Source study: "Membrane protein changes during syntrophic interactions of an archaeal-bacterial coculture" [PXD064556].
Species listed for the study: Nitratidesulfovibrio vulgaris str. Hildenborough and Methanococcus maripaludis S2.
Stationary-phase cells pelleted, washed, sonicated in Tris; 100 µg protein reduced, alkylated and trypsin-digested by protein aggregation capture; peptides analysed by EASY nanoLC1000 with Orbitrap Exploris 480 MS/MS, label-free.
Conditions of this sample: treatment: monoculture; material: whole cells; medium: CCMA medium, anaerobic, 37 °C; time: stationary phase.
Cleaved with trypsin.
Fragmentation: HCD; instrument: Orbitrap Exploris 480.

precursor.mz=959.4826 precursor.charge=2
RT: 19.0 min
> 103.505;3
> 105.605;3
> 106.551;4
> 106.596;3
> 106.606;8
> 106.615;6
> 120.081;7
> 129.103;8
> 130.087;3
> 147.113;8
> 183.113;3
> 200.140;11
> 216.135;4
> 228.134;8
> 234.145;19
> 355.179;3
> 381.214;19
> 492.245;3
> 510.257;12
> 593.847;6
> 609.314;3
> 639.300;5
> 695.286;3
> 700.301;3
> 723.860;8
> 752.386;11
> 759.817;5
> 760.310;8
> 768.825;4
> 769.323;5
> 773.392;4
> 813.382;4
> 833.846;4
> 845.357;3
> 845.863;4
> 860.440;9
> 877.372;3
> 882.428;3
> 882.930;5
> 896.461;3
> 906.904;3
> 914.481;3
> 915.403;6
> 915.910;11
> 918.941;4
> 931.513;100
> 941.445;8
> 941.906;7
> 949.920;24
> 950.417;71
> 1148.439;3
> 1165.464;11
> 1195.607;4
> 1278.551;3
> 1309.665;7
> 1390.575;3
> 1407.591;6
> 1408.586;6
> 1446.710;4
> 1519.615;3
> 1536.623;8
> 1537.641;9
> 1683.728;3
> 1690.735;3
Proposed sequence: WSVVHNGEITSYGANKR, 85%; alternatively none of these, 15%
Modifications: none
Molecular formula: C84H128N26O26
Monoisotopic mass: 1916.9493 Da
Explained intensity: 5%
Bond coverage: 5 of 16
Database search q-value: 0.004
Protein match: Glutamate synthase large subunit archaeal subunit 1 (MMP0080, Q6M138)
Position in protein: 192-208
Taxon: Methanococcus maripaludis
Observed mass: 1916.951 Da
Peptide ends: one end was not made by the enzyme
Order not fixed by the main ion series: W1-V3, G7-I9, T10-R17
Identified fragments: 896.461 is y8; 1195.607 is y11 +GEI; 1446.710 is y13 +HN; 723.860 is y13++; 773.392 is y14++ +V; 609.314 is b5; 355.179 is b3-H2O